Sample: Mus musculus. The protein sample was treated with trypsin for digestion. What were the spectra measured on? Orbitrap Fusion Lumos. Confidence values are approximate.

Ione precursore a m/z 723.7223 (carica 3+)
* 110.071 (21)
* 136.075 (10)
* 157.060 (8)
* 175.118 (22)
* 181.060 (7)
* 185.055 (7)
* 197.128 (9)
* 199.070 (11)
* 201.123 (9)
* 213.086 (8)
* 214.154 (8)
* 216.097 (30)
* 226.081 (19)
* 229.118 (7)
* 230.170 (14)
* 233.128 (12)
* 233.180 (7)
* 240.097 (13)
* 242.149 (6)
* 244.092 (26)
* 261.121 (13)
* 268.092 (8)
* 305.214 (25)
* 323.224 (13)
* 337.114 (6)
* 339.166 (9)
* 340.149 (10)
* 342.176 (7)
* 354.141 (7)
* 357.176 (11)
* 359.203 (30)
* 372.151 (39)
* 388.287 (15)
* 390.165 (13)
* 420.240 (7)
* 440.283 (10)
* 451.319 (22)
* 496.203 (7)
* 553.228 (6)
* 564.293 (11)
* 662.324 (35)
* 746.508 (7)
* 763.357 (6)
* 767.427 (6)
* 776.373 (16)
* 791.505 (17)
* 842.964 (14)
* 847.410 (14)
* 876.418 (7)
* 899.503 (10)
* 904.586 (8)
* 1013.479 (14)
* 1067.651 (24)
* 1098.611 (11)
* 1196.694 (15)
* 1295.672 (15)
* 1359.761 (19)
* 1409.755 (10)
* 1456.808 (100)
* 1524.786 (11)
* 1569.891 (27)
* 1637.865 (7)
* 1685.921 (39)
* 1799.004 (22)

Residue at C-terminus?
Arginine (R)

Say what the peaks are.
175.118 -> y1 +R, 359.203 -> y3 +PS, 791.505 -> y4 +K[TMTpro], 904.586 -> y5 +L, 1067.651 -> y6 +Y, 1196.694 -> y7 +E, 1359.761 -> y8 +Y, 1456.808 -> y9 +P, 1569.891 -> y10 +L, 842.964 -> y11++ +D, 899.503 -> y12++ +L, 244.092 -> b2 +NE, 372.151 -> b3 +Q, 342.176 -> y3-NH3, 226.081 -> b2-H2O, 354.141 -> b3-H2O, 216.097 -> a2, 201.123 -> int(LD-CO), 214.154 -> int(QL-CO), 229.118 -> int(LD), 233.128 -> int(PY-CO), 242.149 -> int(QL), 261.121 -> int(PY), 357.176 -> int(QLD), 390.165 -> int(PYE), 553.228 -> int(PYEY), 1098.611 -> int(PYEYLK[TMTpro]), 136.075 -> imm(Y), 305.214 -> tag ion

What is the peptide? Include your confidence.
NEQLDLPYEYLK[TMTpro]PSR
Match confidence: very strong